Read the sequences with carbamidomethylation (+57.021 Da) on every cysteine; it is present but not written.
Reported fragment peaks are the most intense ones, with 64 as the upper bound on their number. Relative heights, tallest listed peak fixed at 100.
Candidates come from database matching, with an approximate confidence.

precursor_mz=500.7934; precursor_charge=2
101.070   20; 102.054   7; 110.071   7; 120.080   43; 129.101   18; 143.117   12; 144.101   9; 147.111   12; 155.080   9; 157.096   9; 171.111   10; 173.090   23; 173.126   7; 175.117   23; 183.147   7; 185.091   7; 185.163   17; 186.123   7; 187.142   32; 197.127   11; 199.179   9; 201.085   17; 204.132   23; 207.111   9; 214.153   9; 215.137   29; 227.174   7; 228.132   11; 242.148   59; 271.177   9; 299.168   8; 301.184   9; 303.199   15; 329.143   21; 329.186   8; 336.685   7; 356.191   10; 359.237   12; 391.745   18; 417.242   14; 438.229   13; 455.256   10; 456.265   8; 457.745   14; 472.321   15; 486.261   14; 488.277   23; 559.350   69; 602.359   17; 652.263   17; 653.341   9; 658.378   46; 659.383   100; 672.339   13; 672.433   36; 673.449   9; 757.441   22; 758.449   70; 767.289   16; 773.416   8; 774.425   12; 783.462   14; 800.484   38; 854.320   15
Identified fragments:
101.070  imm(Q)
102.054  imm(E)
173.090  a2
175.117  y1
201.085  b2
329.143  b3
359.237  y3
391.745  y7-18^2+
456.265  y8-18^2+
472.321  y4
559.350  y5
672.433  y6
783.462  y7-17
800.484  y7
ID: AEQISLAIR
Reliability: 0.99
Mods: none; Elemental formula: C43H77N13O14; Theoretical neutral mass: 999.5713 Da; Explained intensity: 27%; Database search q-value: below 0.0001; Order not shown by the fragments: A1-E2, A7-I8

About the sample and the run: The biological material was derived from Saccharomyces cerevisiae. Sample conditions: method: Orbitrap Fusion Lumos, C-terminal FLAG tag dataset. Digestion: trypsin.